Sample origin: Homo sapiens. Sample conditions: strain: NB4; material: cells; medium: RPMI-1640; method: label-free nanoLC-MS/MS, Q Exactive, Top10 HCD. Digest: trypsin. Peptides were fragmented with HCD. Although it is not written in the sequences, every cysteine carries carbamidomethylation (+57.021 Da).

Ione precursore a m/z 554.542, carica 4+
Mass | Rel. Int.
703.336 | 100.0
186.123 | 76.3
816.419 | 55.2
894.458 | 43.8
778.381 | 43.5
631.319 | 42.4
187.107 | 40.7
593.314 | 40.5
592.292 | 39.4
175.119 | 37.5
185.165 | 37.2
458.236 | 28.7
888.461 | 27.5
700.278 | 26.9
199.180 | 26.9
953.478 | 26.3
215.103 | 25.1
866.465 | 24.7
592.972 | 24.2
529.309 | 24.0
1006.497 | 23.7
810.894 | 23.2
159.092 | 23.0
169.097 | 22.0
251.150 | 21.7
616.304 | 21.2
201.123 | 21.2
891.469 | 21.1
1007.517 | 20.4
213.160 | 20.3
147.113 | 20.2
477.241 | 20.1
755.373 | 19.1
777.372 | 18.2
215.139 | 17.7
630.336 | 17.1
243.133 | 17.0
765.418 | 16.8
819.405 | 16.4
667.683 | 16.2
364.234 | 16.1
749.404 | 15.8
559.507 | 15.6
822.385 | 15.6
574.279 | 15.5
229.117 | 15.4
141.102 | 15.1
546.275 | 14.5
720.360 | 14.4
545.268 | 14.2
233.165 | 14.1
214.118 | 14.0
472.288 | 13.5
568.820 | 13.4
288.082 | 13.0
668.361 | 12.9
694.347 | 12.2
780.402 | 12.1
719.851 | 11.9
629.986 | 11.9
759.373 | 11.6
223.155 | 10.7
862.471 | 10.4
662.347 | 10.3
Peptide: NVLLHQAGEIWHISASPADR isolated at M+1 90%
Mods: none; Backbone bonds with an ion: 13 of 19; Protein: EARP and GARP complex-interacting protein 1 (EIPR1, Q53HC9); Protein positions: 58-77; Stretches of unproven order: N1-V2, G8-W11, P17-D19
Marked peaks:
ion	m/z
immonium W	159.092
y1	175.119
a2	186.123
b2	214.118
LLH internal	364.234
y4	458.236
y9^2	477.241
y5	545.268
y5 13C	546.275
y16^3	592.292
y6	616.304
y17^3	629.986
y18^3	667.683
y7	703.336
y13^2	719.851
y14^2	755.373
y15-NH3^2	810.894
y8	816.419
y15^2	819.405
y9	953.478